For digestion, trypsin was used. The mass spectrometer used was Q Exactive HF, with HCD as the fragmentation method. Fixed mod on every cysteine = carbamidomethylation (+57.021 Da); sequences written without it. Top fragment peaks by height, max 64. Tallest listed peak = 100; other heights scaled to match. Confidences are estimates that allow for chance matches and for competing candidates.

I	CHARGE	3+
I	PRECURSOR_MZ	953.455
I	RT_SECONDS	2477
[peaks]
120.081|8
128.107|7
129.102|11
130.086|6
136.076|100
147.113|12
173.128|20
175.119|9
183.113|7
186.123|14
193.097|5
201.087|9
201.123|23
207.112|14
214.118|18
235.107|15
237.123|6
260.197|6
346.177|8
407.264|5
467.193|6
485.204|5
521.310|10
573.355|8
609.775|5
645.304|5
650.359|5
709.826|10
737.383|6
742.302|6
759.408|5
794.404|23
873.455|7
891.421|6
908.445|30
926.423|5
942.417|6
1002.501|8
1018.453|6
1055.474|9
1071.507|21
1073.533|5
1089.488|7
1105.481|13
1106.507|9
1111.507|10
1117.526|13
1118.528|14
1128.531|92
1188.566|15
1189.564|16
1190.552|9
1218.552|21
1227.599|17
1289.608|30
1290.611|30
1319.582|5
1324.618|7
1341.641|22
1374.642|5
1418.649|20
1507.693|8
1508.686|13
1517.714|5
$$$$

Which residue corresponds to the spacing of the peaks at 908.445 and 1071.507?
They sit 163.062 apart, and that matches tyrosine (Y) (residue mass 163.063).

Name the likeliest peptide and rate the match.
1) VTYGYDDKYLAEVNVGYNGSENFLK (very high, 99%)

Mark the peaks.
imm. F	120.081
y1-H2O	129.102
y1-NH3	130.086
imm. Y	136.076
y1	147.113
a2	173.128
b2-H2O	183.113
internal VN-CO	186.123
internal AE	201.087
b2	201.123
internal VN	214.118
y2	260.197
b3-H2O	346.177
y3	407.264
internal TYGY	485.204
y4	521.310
b11(2+)	645.304
b12(2+)	709.826
y6	737.383
y7	794.404
y8-NH3	891.421
y8	908.445
b8	942.417
y9	1071.507
b9	1105.481
y10-NH3	1111.507
y10	1128.531
y11	1227.599
b11	1289.608
b11 13C	1290.611
y12-NH3	1324.618
y12	1341.641
b12	1418.649
b13	1517.714